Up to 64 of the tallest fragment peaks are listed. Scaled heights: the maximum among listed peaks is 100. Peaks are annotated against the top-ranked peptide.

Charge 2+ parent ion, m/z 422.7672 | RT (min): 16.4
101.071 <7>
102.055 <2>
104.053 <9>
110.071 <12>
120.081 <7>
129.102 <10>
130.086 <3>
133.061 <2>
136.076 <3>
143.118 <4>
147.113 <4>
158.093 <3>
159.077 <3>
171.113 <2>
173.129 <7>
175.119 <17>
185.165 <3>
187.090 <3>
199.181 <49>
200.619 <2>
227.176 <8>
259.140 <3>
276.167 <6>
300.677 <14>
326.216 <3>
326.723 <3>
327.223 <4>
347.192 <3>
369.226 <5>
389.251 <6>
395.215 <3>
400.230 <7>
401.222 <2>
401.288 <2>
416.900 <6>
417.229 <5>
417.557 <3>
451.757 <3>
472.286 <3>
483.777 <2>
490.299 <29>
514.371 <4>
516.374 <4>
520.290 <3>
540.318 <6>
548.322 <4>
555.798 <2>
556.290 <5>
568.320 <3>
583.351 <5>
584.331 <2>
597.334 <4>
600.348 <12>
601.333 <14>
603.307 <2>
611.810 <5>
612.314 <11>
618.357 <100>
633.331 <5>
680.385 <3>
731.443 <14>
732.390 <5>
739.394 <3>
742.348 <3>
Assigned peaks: y1 +R = 175.12, y2 +T = 276.17, y3 +L = 389.25, y4 +T = 490.30, y5 +Q = 618.36, y6 +I = 731.44, b2 +LI = 227.18, y1-NH3 = 158.09, y2-NH3 = 259.14, y4-H2O = 472.29, y5-H2O = 600.35, y5-NH3 = 601.33, y5-H2O++ = 300.68, a2 = 199.18, Imm-Q = 101.07
Peptide: LIQTLTR - high
Modifications: none; Chemical formula: C37H69N11O11; Calculated monoisotopic mass: 843.5178 Da; Explained intensity: 58%; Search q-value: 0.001; Protein's organism: Akkermansia muciniphila; Order taken from the database: none

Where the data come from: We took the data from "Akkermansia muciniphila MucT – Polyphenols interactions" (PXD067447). The specimen is from Akkermansia muciniphila ATCC BAA-835. Protease used: trypsin. MS2 spectra: HCD, acquired on Orbitrap Exploris 480.